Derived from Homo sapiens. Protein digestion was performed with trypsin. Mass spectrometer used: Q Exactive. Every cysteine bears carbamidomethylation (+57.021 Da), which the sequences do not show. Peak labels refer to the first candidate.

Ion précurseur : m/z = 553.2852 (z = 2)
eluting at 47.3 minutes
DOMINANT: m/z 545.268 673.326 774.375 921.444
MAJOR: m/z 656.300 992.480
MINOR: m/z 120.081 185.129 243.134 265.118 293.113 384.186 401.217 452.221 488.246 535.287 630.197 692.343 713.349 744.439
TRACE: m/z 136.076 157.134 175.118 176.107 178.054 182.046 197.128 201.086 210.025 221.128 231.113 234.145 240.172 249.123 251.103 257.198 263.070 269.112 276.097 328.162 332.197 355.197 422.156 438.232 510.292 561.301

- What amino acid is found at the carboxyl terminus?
  It is arginine (R).

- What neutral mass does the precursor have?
  Subtract 1.00728 from the m/z and multiply the result by 2: 1104.556 Da.

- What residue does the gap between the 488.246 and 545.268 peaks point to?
  A difference of 57.022 is observed; it matches glycine (G), residue mass 57.021.

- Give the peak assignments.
  175.118 y1 +R, 401.217 y3 +PE, 488.246 y4 +S, 545.268 y5 +G, 673.326 y6 +Q, 774.375 y7 +T, 921.444 y8 +F, 992.480 y9 +A, 185.129 b2 +LA, 332.197 b3 +F, 561.301 b5 +TQ, 384.186 y3-NH3, 656.300 y6-NH3, 328.162 y6-H2O²⁺, 452.221 y8-H2O²⁺, 157.134 a2, 221.128 internal-FT-CO, 231.113 internal-FT-H2O, 249.123 internal-FT, 120.081 immonium F

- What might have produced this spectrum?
  LAFTQGSPER (99%)

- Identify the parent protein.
  Delta-1-pyrroline-5-carboxylate dehydrogenase, mitochondrial (ALDH4A1, P30038), residues 38 to 47.

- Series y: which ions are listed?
  y1, y3, y4, y5, y6, y7, y8 and y9.